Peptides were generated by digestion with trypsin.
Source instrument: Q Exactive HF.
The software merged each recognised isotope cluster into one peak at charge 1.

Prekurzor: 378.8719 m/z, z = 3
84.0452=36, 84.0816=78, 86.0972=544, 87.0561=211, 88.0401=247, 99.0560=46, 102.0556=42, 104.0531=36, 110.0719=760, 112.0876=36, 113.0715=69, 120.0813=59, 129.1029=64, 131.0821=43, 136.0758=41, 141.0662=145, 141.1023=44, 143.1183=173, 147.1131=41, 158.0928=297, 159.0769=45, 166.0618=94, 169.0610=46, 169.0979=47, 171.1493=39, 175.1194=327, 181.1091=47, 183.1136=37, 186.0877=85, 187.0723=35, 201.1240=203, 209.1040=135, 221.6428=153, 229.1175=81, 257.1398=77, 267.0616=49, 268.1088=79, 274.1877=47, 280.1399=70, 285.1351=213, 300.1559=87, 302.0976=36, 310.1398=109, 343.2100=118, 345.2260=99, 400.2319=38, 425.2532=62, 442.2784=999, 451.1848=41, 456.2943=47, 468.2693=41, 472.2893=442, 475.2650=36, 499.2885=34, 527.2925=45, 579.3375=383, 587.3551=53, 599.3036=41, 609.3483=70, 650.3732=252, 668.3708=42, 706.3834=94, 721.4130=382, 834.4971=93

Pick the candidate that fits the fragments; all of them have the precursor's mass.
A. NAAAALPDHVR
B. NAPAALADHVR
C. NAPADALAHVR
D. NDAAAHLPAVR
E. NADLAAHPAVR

E - NADLAAHPAVR. How many b and y ions does each candidate match? 4 for A, 4 for B, 4 for C, 6 for D and 11 for E.

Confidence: 99%
Peak annotations: [(442.28, "y4"), (110.07, "H immonium"), (86.10, "L/I immonium"), (579.34, "y5"), (721.41, "y7"), (175.12, "y1"), (158.09, "a2"), (650.37, "y6"), (88.04, "D immonium"), (87.06, "a1"), (201.12, "internal DL-CO"), (221.64, "y4++"), (209.10, "internal AH"), (345.23, "y3"), (834.50, "y8"), (300.16, "internal ADL"), (186.09, "b2"), (229.12, "internal DL"), (280.14, "internal AAH"), (425.25, "y4-NH3"), (274.19, "y2"), (181.11, "internal AH-CO"), (169.10, "internal PA"), (169.06, "b2-NH3"), (159.08, "internal AD-CO"), (141.10, "internal PA-CO"), (112.09, "R-NH3 immonium"), (475.27, "y9++"), (187.07, "internal AD")]